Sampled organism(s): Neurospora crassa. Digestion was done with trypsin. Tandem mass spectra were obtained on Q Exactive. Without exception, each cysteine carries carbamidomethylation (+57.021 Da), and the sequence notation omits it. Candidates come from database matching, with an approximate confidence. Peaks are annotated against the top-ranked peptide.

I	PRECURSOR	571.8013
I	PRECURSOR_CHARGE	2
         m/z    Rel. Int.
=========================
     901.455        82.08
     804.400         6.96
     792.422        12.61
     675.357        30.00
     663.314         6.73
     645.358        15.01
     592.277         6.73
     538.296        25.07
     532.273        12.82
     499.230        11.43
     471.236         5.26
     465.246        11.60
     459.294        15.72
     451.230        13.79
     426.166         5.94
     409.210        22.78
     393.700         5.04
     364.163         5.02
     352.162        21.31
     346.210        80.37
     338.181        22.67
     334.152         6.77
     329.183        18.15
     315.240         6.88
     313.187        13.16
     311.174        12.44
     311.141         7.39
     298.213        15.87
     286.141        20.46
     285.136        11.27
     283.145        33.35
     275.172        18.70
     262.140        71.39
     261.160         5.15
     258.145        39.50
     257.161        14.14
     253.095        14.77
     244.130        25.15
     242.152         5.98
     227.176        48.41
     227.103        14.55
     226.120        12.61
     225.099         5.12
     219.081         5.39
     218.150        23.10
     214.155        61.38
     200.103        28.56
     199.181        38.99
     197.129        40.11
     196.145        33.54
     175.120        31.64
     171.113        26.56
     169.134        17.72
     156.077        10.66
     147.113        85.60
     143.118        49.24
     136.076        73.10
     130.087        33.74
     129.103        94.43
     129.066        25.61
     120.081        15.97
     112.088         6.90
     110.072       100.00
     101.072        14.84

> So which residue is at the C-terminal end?
R (arginine).

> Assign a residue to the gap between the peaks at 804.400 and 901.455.
Gap of 97.055 observed, consistent with residue mass 97.053 for proline (P).

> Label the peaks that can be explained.
y1 +R 175.120 | y2 +Y 338.181 | y4 +SL 538.296 | y5 +H 675.357 | y6 +E 804.400 | y7 +P 901.455 | y7^2 451.230 | b2 +QI 242.152 | y5-H2O^2 329.183 | y6-H2O^2 393.700 | a1 101.072 | a2 214.155 | int. PEH 364.163 | imm. H 110.072 | imm. R-NH3 112.088 | imm. Y 136.076

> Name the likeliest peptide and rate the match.
* QIPEHSLYR	secure, 99%

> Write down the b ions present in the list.
b2.

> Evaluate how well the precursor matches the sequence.
The m/z calculates to 571.8013, so the error is 0.0 ppm.

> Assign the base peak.
The ion imm. H gives the peak at m/z 110.072; it corresponds to the immonium ion of histidine.